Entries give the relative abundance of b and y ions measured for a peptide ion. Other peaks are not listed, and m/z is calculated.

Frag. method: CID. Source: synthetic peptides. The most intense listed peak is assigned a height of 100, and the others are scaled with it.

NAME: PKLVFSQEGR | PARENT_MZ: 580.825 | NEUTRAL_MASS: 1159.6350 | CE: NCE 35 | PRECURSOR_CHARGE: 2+
Product m/z, Relative, annotation
175.119, 9, y1
226.155, 27, b2
232.140, 12, y2
339.239, 25, b3
361.183, 5, y3
362.175, 2, y6++
400.737, 5, b7++
411.709, 1, y7++
438.307, 26, b4
465.258, 13, b8++
468.251, 7, y8++
489.242, 11, y4
493.769, 7, b9++
532.298, 22, y9++
576.274, 8, y5
585.376, 2, b5
672.408, 7, b6
723.342, 89, y6
800.466, 5, b7
822.410, 68, y7
929.509, 13, b8
935.495, 100, y8
986.531, 12, b9
1063.589, 2, y9

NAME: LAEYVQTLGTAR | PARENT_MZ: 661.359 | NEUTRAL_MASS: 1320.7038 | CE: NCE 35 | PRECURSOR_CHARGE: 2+
Product m/z, Relative, annotation
246.156, 6, y2
309.682, 1, y6++
314.171, 13, b3
347.204, 21, y3
373.711, 4, y7++
404.225, 89, y4
423.246, 1, y8++
477.234, 14, b4
504.777, 3, y9++
517.309, 28, y5
569.299, 24, y10++
576.303, 38, b5
604.817, 8, y11++
618.357, 49, y6
704.361, 17, b6
746.416, 100, y7
805.409, 16, b7
845.484, 49, y8
918.493, 39, b8
975.515, 17, b9
1008.547, 30, y9
1076.562, 8, b10
1137.590, 11, y10
1147.599, 10, b11
1208.627, 1, y11

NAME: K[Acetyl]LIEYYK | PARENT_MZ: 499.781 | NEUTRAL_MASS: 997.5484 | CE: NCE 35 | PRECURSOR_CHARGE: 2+
Product m/z, Relative, annotation
147.113, 2, y1
284.197, 33, b2
310.176, 10, y2
397.281, 20, b3
473.239, 17, y3
526.324, 6, b4
602.282, 38, y4
689.387, 5, b5
715.366, 100, y5
828.450, 12, y6
852.450, 7, b6

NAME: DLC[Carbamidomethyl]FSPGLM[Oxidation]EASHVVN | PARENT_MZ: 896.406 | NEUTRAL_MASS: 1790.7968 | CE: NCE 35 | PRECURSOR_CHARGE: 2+
Product m/z, Relative, annotation
389.149, 8, b3
468.257, 1, y4
508.247, 2, y9++
536.217, 4, b4
555.289, 2, y5
585.285, 2, y11++
623.249, 15, b5
626.326, 2, y6
702.335, 4, y13++
720.302, 1, b6
731.310, 3, b13++
755.368, 4, y7
777.324, 1, b7
780.845, 16, b14++
782.350, 20, y14++
830.379, 100, b15++
838.892, 5, y15++
902.404, 1, y8
1015.488, 2, y9
1037.443, 9, b9
1072.509, 4, y10
1166.486, 2, b10
1169.562, 57, y11
1237.523, 2, b11
1256.594, 21, y12
1324.555, 1, b12
1403.662, 7, y13
1560.682, 3, b14